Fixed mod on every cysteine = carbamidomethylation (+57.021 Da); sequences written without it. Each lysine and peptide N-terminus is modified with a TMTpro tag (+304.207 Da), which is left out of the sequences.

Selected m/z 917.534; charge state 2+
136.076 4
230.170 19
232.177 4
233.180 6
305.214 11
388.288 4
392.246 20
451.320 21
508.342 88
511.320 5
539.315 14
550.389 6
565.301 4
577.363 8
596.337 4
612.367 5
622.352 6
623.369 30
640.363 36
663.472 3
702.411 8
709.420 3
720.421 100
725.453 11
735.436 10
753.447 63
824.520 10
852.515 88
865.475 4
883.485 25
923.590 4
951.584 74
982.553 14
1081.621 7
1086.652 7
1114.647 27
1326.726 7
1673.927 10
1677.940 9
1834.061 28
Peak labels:
ion	m/z
y1	451.320
y2	508.342
y3	623.369
y4	720.421
y5	883.485
y6	982.553
y7	1081.621
b1	392.246
b2	539.315
b3	640.363
b4	753.447
b5	852.515
b6	951.584
b7	1114.647
b9	1326.726
y4-H2O	702.411
b3-H2O	622.352
b4-H2O	735.436
a2	511.320
a3	612.367
a4	725.453
a5	824.520
a6	923.590
a7	1086.652
parent	1834.061
Y immonium	136.076
cleaved tag	305.214
Top hit: SFTLVVYPN(+0.98)GK (high)
Modifications: deamidation on N9
Formula: C74[13C]14H138N14[15N]4O23
Calculated mass: 1833.0533 Da
Backbone bonds with an ion: 10 of 10
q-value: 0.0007

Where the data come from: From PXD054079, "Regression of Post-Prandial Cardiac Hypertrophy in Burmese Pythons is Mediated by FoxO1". The sample was prepared from Python bivittatus. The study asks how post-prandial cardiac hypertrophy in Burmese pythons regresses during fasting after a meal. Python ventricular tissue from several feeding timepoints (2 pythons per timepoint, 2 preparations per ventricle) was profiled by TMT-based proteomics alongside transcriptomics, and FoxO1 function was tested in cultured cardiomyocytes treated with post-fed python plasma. Conditions of this sample: material: heart ventricle tissue; mixed: pooled feeding timepoints (TMT multiplex). Peptides were produced with trypsin as the protease. The mass spectrometer used for acquisition was Q Exactive HF-X. Fragment m/z values are singly charged equivalents where a charge could be assigned, and as recorded otherwise.